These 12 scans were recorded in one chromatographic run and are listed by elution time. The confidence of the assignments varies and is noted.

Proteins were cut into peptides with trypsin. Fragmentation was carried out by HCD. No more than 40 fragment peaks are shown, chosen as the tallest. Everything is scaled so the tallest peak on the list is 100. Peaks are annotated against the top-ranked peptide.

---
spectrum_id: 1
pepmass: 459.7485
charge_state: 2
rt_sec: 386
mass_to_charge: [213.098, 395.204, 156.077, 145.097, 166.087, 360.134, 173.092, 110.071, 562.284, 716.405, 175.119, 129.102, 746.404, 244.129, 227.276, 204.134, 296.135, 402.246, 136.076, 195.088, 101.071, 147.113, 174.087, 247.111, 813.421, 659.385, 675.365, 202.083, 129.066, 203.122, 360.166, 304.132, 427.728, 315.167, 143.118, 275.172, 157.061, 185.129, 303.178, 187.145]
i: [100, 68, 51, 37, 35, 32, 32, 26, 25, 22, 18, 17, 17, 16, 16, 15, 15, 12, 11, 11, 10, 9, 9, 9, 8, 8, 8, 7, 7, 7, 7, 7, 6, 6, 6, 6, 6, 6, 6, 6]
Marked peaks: y1-18 at 129.102, a2 at 145.097, y1 at 147.113, b2 at 173.092, y2 at 204.134, b3 at 244.129, y3-18 at 315.167, y6 at 562.284, y7 at 675.365, y8 at 746.404
Candidates, best first:
1. TAAITGAEGK (confident)

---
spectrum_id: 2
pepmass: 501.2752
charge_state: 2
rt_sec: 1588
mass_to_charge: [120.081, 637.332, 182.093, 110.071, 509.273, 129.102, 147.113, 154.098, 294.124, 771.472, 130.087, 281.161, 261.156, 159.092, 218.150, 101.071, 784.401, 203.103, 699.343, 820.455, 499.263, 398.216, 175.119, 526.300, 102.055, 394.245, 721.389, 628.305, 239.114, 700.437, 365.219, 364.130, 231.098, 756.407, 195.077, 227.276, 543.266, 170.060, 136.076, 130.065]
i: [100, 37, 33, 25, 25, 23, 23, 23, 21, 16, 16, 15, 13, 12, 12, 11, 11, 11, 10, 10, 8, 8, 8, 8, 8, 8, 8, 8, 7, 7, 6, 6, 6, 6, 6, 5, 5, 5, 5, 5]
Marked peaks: -
Candidates, best first: no peptide assigned

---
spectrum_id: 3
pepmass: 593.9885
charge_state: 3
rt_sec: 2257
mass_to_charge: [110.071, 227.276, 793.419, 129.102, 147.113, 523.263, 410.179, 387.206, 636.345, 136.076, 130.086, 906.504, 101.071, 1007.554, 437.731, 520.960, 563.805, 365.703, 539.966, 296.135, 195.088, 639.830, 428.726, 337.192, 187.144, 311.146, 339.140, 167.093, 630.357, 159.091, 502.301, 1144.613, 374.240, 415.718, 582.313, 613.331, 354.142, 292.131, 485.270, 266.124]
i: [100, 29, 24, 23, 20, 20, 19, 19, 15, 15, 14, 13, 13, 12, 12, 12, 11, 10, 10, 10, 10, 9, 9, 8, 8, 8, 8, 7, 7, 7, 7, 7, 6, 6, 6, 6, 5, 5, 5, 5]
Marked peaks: Q immonium at 101.071, H immonium at 110.071, y1-18 at 129.102, y1-17 at 130.086, Y immonium at 136.076, y1 at 147.113, int(GH-28) at 167.093, int(GH) at 195.088, int(GHA) at 266.124, int(YQ) at 292.131, a3 at 311.146, b3 at 339.140, y3 at 374.240, b7^2+ at 387.206, b4 at 410.179, b8-18^2+ at 428.726, b8^2+ at 437.731, y4-17 at 485.270, y4 at 502.301, b5 at 523.263, y9-18^2+ at 563.805, y5-17 at 613.331, y5 at 630.357, b6 at 636.345, b11^2+ at 639.830, y6 at 793.419, y7 at 906.504, y8 at 1007.554, y9 at 1144.613
Candidates, best first:
1. [Carbamyl]-TGHALLHTLYQQNLK (fairly confident)

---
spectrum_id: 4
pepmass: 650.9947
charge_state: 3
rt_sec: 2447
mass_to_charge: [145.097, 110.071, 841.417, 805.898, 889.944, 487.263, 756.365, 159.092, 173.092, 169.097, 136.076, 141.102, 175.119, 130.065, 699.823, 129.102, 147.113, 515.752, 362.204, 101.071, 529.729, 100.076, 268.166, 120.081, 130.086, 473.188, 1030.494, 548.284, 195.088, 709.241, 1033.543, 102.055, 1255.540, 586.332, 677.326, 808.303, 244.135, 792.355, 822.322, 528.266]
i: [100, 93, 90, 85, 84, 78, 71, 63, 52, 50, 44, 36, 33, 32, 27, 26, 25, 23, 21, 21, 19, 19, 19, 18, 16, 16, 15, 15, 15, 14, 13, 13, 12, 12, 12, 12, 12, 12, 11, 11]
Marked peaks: Y immonium at 136.076, int(PA-28) at 141.102, a2 at 145.097, int(PA) at 169.097, b2 at 173.092, y1 at 175.119, y4^2+ at 244.135, int(PAV) at 268.166, y4 at 487.263, y5 at 586.332, y12^2+ at 699.823, y13^2+ at 756.365, y14^2+ at 805.898, y15^2+ at 841.417, y16^2+ at 889.944, y9 at 1033.543
Candidates, best first:
1. ATPAVINNDGLNYVPTNR, carrying a sodium ion in place of a proton (+21.982 Da) at an undetermined site (fairly confident)

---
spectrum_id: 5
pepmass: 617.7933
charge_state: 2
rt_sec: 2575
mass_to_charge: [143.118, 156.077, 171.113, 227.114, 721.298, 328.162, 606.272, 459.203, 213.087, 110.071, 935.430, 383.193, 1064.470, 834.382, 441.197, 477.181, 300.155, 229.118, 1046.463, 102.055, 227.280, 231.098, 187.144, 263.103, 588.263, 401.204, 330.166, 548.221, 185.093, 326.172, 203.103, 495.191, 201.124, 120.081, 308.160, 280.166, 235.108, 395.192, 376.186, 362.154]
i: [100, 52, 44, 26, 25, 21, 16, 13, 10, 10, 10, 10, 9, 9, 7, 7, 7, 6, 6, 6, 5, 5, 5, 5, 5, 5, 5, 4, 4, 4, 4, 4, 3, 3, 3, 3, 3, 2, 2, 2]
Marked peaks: E immonium at 102.055, H immonium at 110.071, F immonium at 120.081, a2 at 143.118, y1 at 156.077, b2 at 171.113, int(VE-28) at 201.124, int(ET-28) at 203.103, int(ET-18) at 213.087, y2 at 227.114, int(VE) at 229.118, int(ET) at 231.098, int(DF-28) at 235.108, int(DF) at 263.103, b3 at 300.155, y3 at 328.162, int(VET) at 330.166, int(IDF) at 376.186, b4-18 at 383.193, b4 at 401.204, y4 at 459.203, int(DFMT) at 495.191, y5-18 at 588.263, y5 at 606.272, y6 at 721.298, y7 at 834.382, y8 at 935.430, y9-18 at 1046.463, y9 at 1064.470
Candidates, best first:
1. AVETIDFMTAH (confident)

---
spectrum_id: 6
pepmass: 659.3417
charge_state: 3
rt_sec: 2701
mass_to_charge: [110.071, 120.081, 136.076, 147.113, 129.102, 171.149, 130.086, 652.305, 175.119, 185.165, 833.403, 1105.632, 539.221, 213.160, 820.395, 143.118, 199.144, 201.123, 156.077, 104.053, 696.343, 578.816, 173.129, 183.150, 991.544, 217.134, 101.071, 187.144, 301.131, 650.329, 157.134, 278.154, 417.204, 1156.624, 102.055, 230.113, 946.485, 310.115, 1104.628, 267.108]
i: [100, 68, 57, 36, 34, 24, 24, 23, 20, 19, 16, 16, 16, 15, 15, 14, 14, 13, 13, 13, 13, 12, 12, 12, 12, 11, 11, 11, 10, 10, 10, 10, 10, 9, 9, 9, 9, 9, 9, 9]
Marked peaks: Q immonium at 101.071, E immonium at 102.055, M immonium at 104.053, H immonium at 110.071, y1-18 at 129.102, y1-17 at 130.086, y1 at 147.113, int(TV-28) at 173.129, int(TV) at 201.123, int(TQ) at 230.113, y2 at 278.154, b2 at 310.115, y7^2+ at 417.204, b4 at 539.221, y10^2+ at 578.816, b5 at 652.305, y6 at 696.343, b7 at 820.395, y7 at 833.403, y8 at 946.485, y10 at 1156.624
Candidates, best first:
1. [Carbamyl]-EHTQLPAPLLHSTVMMK (leaning)

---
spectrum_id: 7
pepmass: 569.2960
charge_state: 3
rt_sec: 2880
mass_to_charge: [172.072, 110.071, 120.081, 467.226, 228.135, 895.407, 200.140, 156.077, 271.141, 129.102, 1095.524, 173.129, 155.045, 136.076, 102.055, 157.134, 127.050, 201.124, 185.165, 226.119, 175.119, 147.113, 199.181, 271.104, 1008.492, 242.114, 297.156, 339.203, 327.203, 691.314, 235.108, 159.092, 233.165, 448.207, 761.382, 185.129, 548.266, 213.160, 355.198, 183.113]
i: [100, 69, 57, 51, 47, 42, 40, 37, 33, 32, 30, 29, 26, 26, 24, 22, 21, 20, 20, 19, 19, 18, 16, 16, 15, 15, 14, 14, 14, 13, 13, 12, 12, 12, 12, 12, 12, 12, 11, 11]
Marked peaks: H immonium at 110.071, F immonium at 120.081, y2-18^2+ at 127.050, b2-17 at 155.045, y1 at 156.077, b2 at 172.072, int(LS-28) at 173.129, int(LS-18) at 183.113, int(VI-28) at 185.165, int(IN-28) at 200.140, int(LS) at 201.124, int(VI) at 213.160, int(IN) at 228.135, int(FS) at 235.108, y2 at 271.104, b3 at 271.141, int(NVI) at 327.203, y8^2+ at 448.207, y4 at 467.226, y10^2+ at 548.266, y6 at 691.314, y8 at 895.407, y9 at 1008.492, y10 at 1095.524
Candidates, best first:
1. GNVINLSLGFSHPVDH (confident)

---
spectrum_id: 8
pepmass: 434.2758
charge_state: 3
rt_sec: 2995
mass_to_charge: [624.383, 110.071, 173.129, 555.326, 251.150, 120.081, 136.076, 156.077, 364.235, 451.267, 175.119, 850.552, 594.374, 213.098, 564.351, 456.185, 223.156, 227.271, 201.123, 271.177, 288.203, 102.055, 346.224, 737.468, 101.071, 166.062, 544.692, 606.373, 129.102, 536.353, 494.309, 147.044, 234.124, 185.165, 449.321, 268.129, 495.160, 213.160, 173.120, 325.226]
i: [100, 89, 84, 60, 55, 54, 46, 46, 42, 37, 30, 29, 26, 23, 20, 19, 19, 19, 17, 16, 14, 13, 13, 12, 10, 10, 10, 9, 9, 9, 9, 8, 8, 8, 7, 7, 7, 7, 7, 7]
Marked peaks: H immonium at 110.071, a2 at 173.129, y1 at 175.119, int(VL-28) at 185.165, b2 at 201.123, int(VL) at 213.160, int(LH-28) at 223.156, int(LH) at 251.150, y2-17 at 271.177, y2 at 288.203, int(LHL) at 364.235, b4 at 451.267, y9^2+ at 494.309, a5 at 536.353, b5 at 564.351, y6-18 at 606.373, y6 at 624.383, y7 at 737.468, y8 at 850.552
Candidates, best first:
1. TVLHLIPS[Dehydrated]GILR (fairly confident)

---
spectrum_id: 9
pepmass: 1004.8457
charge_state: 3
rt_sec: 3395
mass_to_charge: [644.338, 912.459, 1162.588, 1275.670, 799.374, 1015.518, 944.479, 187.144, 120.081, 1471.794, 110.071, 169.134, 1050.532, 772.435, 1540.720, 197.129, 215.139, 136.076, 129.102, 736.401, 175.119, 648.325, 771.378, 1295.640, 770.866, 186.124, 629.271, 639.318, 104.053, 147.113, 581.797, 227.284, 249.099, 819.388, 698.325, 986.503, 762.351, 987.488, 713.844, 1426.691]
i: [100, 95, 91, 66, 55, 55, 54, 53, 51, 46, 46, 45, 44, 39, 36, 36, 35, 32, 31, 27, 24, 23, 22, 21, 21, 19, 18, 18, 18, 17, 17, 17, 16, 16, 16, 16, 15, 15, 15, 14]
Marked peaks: M immonium at 104.053, H immonium at 110.071, F immonium at 120.081, y1-18 at 129.102, y1 at 147.113, a2 at 187.144, b2-18 at 197.129, b2 at 215.139, y11^2+ at 581.797, int(PATNMN) at 629.271, b12-18^2+ at 639.318, y6 at 644.338, b12^2+ at 648.325, b13^2+ at 713.844, y14^2+ at 736.401, b14-17^2+ at 762.351, b14^2+ at 770.866, a7 at 771.378, y7 at 772.435, b7 at 799.374, b15^2+ at 819.388, b8 at 912.459, y9 at 944.479, y10 at 1015.518, y20^2+ at 1050.532, y11 at 1162.588, y12 at 1275.670, b12 at 1295.640, b13 at 1426.691, y14 at 1471.794, b14 at 1540.720
Candidates, best first:
1. TLADNFHIPATNMNPVIFAGDKPGQNTK as its M+1 isotope (confident)

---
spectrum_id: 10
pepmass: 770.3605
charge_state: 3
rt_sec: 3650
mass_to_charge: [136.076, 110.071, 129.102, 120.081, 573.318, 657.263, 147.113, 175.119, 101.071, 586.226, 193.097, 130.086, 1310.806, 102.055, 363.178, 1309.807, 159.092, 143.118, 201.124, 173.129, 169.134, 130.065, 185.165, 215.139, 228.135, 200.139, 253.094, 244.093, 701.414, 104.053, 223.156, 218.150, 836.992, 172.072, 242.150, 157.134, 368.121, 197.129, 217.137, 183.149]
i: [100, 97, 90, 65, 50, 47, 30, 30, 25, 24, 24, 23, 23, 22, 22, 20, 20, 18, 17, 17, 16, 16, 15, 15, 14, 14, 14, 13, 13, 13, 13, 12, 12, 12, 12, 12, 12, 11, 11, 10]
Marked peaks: M immonium at 104.053, H immonium at 110.071, F immonium at 120.081, y1-18 at 129.102, y1-17 at 130.086, y1 at 147.113, y2-18 at 200.139, y2-17 at 201.124, y2 at 218.150, b2 at 253.094, b3 at 368.121, b5 at 586.226, b6 at 657.263
Candidates, best first:
1. DHDFAAIADFDM[Oxidation]VRNAVDAAK as its M+1 isotope (leaning)
2. DHDFAAIADFDM[Oxidation]VRN[Deamidated]AVDAAK (doubtful)

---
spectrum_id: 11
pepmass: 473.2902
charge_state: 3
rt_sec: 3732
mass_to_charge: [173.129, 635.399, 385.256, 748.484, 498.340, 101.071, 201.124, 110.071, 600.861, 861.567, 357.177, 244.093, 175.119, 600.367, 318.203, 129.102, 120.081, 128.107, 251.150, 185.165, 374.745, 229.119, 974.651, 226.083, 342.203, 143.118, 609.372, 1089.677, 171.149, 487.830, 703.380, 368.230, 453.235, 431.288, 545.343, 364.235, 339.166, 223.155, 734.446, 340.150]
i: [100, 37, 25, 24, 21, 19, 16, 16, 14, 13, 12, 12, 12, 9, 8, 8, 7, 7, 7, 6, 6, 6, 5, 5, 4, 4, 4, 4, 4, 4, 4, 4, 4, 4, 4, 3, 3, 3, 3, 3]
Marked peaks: Q immonium at 101.071, H immonium at 110.071, a2 at 173.129, y1 at 175.119, b2 at 201.124, int(LH-28) at 223.155, int(DL) at 229.119, int(QD) at 244.093, int(LH) at 251.150, y5^2+ at 318.203, int(DLL) at 342.203, int(QDL) at 357.177, int(LLH) at 364.235, y3-17 at 368.230, y6^2+ at 374.745, y3 at 385.256, y7^2+ at 431.288, y8^2+ at 487.830, y4 at 498.340, y9^2+ at 545.343, y10-18^2+ at 600.367, y10-17^2+ at 600.861, y10^2+ at 609.372, y5 at 635.399, y6 at 748.484, y7 at 861.567, y8 at 974.651, y9 at 1089.677
Candidates, best first:
1. TVQDLLLHLPLR (confident)

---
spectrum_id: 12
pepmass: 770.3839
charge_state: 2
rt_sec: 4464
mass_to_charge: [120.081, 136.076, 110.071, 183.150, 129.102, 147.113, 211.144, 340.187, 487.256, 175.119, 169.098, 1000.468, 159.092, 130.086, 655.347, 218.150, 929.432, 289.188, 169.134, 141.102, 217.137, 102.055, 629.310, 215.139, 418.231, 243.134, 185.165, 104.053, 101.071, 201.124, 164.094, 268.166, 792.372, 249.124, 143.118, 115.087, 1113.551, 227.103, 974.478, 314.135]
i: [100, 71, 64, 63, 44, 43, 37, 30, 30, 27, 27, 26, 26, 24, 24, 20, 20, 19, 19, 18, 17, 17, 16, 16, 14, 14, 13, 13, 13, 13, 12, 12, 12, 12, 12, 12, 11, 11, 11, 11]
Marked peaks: E immonium at 102.055, M immonium at 104.053, H immonium at 110.071, Y immonium at 136.076, y1 at 175.119, b2 at 227.103, b3 at 314.135, y5 at 629.310, y6 at 792.372, y7 at 929.432, y8 at 1000.468, y9 at 1113.551
Candidates, best first:
1. PESLIAHYPMPER (confident)